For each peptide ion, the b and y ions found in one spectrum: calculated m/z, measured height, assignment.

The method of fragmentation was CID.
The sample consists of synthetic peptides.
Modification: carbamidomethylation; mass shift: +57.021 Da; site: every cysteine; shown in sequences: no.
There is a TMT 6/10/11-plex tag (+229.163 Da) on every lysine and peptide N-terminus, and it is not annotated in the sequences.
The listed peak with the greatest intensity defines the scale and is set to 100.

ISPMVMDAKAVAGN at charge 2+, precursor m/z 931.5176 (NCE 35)
343.254 22 b1
360.188 1 y4
430.286 16 b2
431.225 4 y5
527.339 6 b3
602.831 1 y10 2+
658.380 14 b4
716.409 18 b9 2+
716.878 8 y12 2+
751.927 28 b10 2+
757.448 12 b5
760.394 6 y13 2+
788.483 13 y6
801.462 84 b11 2+
836.980 55 b12 2+
859.520 29 y7
865.491 100 b13 2+
888.488 23 b6
974.547 6 y8
1003.515 40 b7
1074.552 5 b8
1105.587 8 y9
1204.656 4 y10
1335.696 2 y11
1432.749 10 y12
1502.848 8 b10
1519.781 11 y13
1672.953 1 b12

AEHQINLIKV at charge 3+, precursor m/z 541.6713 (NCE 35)
284.158 2 b3 2+
348.187 57 b4 2+
404.729 36 b5 2+
430.250 5 b2
461.751 51 b6 2+
475.344 49 y2
518.293 100 b7 2+
528.853 5 y7 2+
567.309 21 b3
574.835 22 b8 2+
588.428 41 y3
597.382 1 y8 2+
695.367 6 b4
701.512 15 y4
808.451 3 b5
815.555 37 y5
928.639 7 y6

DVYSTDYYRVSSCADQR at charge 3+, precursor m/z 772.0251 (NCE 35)
303.178 16 y2
345.197 2 b1
444.266 2 b2
607.329 2 b3
621.288 3 y10 2+
694.361 2 b4
696.835 3 b9 2+
702.820 17 y11 2+
736.304 2 y6
746.370 1 b10 2+
760.333 1 y12 2+
823.336 2 y7
910.436 14 b6
913.417 1 b13 2+
922.405 2 y8
935.905 1 y15 2+
948.935 2 b14 2+
985.439 3 y16 2+
1006.449 100 b15 2+
1070.478 3 b16 2+
1073.499 3 b7
1078.506 4 y9